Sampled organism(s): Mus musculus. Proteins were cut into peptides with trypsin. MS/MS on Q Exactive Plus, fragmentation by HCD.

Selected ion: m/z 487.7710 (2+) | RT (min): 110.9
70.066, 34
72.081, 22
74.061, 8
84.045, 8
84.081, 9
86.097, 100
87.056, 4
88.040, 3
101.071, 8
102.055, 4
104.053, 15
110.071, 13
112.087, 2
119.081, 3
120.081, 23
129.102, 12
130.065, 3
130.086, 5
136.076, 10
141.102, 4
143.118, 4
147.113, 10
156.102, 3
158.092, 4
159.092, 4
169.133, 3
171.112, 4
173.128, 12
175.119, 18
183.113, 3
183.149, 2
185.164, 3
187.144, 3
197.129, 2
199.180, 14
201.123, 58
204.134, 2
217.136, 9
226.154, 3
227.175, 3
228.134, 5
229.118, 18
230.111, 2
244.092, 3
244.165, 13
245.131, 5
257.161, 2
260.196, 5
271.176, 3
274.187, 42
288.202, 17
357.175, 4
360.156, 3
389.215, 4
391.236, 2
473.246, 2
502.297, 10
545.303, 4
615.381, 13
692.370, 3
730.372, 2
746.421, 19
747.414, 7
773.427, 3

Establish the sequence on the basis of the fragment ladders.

Precursor m/z 487.7710, charge 2+, neutral mass 973.527 Da.

y-ion series, C-terminus onward, starting at 19.018 (water plus a proton):
y1 175.119: +156.101 = R
y2 274.187: +99.068 = V
y3 389.215: +115.028 = D
y4 502.297: +113.082 = L/I
y5 615.381: +113.084 = L/I
y6 746.421: +131.040 = M
MH+ - last y ion: 228.11 = possibly D + L/I, or E + V

b ladder (N-terminus first), start = proton (1.007):
b2 229.118: +228.111 = possibly D + L/I, or E + V, or M + P
b3 360.156: +131.038 = M
b4 473.246: +113.090 = L/I

That gives <gap 228.111>MLLDVR; these steps do not settle the rest. I and L are not distinguished.

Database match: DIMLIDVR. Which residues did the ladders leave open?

228.111: DI, 228.111 by calculation
Whole peptide: calculated 973.527 Da, measured 973.527.

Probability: 0.99
Peak identities:
mz,ion
72.08,immonium V
86.10,immonium L/I
88.04,a1+
104.05,immonium M
112.09,immonium R-NH3
158.09,y1-NH3+
175.12,y1+
199.18,internal-LI-CO
201.12,a2+
217.14,internal-IM-CO
227.18,internal-LI
229.12,b2+
245.13,internal-IM
257.16,y2-NH3+
274.19,y2+
360.16,b3+
389.22,y3+
473.25,b4+
502.30,y4+
615.38,y5+
746.42,y6+